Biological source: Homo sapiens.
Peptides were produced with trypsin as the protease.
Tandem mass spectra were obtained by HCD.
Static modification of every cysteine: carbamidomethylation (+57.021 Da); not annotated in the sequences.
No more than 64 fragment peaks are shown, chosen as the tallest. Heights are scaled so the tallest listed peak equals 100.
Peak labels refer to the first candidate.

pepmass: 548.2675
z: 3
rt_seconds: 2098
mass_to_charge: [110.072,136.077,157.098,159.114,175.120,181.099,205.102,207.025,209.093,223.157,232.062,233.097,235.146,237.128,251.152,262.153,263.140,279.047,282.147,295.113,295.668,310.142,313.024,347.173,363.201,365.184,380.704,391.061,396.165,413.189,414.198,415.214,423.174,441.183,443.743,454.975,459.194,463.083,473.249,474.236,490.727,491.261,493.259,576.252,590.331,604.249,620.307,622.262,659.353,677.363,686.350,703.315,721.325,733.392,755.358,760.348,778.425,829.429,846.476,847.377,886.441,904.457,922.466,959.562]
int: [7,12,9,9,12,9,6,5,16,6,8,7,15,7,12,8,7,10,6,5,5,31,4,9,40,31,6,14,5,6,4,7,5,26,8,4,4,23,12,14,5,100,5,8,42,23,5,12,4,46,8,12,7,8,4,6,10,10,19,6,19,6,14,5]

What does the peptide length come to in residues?
Peptide length = 15 residues.

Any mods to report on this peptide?
No.

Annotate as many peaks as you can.
y1 = 175.120; y2 = 262.153; y3 = 363.201; y4 = 491.261; y5 = 590.331; y5 2+ = 295.668; y6 = 677.363; y9 = 922.466; b4 = 459.194; b5 = 622.262; b6 = 721.325; y4-H2O = 473.249; y4-NH3 = 474.236; y4-H2O 2+ = 237.128; y6-H2O = 659.353; y7-H2O 2+ = 380.704; y9-H2O = 904.457; b2-H2O = 209.093; b3-H2O = 310.142; b4-H2O = 441.183; b5-H2O = 604.249; b6-H2O = 703.315; b8-H2O = 847.377; int(VG) = 157.098; int(TM-CO) = 205.102; int(TM) = 233.097; int(YV-CO) = 235.146; int(YV) = 263.140; int(MY) = 295.113; imm Y = 136.077

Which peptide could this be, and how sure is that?
EPTMYVGSTSVQTSR, firm

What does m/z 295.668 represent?
At m/z 295.668: y5 2+, corresponding to the last 5 residues (VQTSR), charge 2+.

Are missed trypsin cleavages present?
Missed sites: 0.